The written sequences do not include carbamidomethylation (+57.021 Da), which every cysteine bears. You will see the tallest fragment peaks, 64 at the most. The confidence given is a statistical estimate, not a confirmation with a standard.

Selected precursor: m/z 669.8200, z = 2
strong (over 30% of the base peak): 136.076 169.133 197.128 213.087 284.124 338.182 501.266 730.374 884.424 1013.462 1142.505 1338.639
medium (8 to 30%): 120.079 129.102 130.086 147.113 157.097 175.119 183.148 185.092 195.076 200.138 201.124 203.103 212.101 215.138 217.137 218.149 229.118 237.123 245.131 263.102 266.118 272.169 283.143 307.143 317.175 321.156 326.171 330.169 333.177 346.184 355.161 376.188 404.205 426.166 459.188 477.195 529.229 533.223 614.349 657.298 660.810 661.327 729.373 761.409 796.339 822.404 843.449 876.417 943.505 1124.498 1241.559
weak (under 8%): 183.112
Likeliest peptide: PVEEGGIGFDYR
Est. probability: 0.99
Mods: none
Formula: C60H87N15O20
Mass error: +0.2 ppm
Cleavages seen: 6 of 11
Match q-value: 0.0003
Protein: 1,4-alpha-glucan branching enzyme (g.36444, A0A1B6GZP8)
Residues: 417-428
Measured neutral mass: 1337.625 Da
Assignments: 120.079 imm(F); 136.076 imm(Y); 169.133 a2; 175.119 y1; 197.128 b2; 321.156 y2-NH3; 326.171 b3; 338.182 y2; 426.166 internal FDY; 657.298 y5; 660.810 parent-H2O(2+); 884.424 y8; 1013.462 y9; 1124.498 y10-H2O; 1142.505 y10

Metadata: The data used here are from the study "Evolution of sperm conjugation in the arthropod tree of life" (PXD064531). Conditions of this sample: organism: Cuerna striata; material: spermatostyles (pooled from several males); extract: SDS-PAGE gel slice, in-gel tryptic digest; fraction: gel slice 2. The enzyme used for digestion was trypsin. The measurements were made on Orbitrap Fusion Lumos.